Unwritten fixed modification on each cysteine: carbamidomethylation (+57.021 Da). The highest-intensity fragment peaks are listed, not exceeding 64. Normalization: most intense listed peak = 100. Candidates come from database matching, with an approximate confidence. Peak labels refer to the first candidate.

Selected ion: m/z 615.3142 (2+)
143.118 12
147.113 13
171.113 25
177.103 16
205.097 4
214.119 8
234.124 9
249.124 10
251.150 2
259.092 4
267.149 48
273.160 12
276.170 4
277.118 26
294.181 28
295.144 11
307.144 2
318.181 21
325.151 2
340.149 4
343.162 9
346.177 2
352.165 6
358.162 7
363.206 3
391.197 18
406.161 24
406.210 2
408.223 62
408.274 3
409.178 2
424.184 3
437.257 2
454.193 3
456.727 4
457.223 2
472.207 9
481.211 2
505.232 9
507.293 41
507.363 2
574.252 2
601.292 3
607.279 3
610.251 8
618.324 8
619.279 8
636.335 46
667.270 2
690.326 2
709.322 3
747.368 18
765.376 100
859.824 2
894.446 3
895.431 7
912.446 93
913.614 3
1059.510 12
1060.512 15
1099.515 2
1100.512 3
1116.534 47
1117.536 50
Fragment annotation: y1 147.113; y2 294.181; y3 408.223; y4 507.293; y5 636.335; y6 765.376; y7 912.446; y7++ 456.727; y8 1059.510; y9 1116.534; b2 171.113; b3 318.181; y2-H2O 276.170; y3-NH3 391.197; y5-H2O 618.324; y6-H2O 747.368; y9-NH3 1099.515; a2 143.118; int GF-CO 177.103; int GF 205.097; int VN 214.119; int FE-CO 249.124; int EE 259.092; int FF-CO 267.149; int FE 277.118; int FF 295.144; int EVN-H2O 325.151; int EEV-H2O 340.149; int EVN 343.162; int GFF 352.165; int EEV 358.162; int FEE 406.161; int FFE 424.184; int EEVN 472.207; int GFFE 481.211; int FEEV 505.232; y8 iso1 1060.512; y9-NH3 iso1 1100.512; y9 iso1 1117.536
Possible sequences:
1) LGFFEEVNFK - secure, 99%
Modifications: none
Precursor error: +0.8 ppm
Backbone bonds with an ion: 9 of 9
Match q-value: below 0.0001

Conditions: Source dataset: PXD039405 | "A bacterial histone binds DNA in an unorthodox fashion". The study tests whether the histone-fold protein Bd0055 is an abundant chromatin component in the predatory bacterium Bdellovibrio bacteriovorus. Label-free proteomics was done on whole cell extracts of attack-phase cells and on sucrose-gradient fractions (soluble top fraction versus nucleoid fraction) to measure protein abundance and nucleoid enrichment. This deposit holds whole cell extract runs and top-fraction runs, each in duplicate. Conditions of this sample: organism: Bdellovibrio bacteriovorus; material: cells; extract: whole cell extract; method: Q Exactive, HCD, 120 min gradient. The proteins had been digested by trypsin. Fragmented using HCD.